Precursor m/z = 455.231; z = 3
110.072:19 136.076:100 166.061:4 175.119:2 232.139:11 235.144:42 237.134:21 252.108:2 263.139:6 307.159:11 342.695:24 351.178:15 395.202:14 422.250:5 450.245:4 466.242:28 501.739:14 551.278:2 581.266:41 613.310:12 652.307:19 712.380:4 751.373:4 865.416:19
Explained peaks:
ion	m/z
immonium H	110.072
immonium Y	136.076
y1	175.119
y2	232.139
a2	235.144
VH internal	237.134
HN internal	252.108
b2	263.139
b5^2	307.159
VHN internal	351.178
y3	395.202
VVHN internal	450.245
y4	466.242
y9^2	501.739
y10^2	551.278
y5	581.266
b5	613.310
y6	652.307
b6	712.380
y7	751.373
y8	865.416
Proposed sequence: YVVHNVADAYGR 99%
Elemental formula: C61H90N18O18 | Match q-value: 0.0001 | Neutral mass: 1362.671 Da | Order taken from the database: Y1-V2

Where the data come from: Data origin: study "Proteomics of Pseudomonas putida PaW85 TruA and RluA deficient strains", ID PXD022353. Source species: Pseudomonas putida KT2440. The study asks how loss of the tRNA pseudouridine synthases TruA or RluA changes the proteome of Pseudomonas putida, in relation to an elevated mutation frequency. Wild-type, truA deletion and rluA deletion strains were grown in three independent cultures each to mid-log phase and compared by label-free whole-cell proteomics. Experimental condition: strain: PaW85 (KT2440 isogenic); material: whole cells; genotype: truA deletion; medium: M9 glucose + casamino acids; time: mid-log phase. Proteins were subjected to digestion with trypsin. The instrument used was LTQ Orbitrap XL.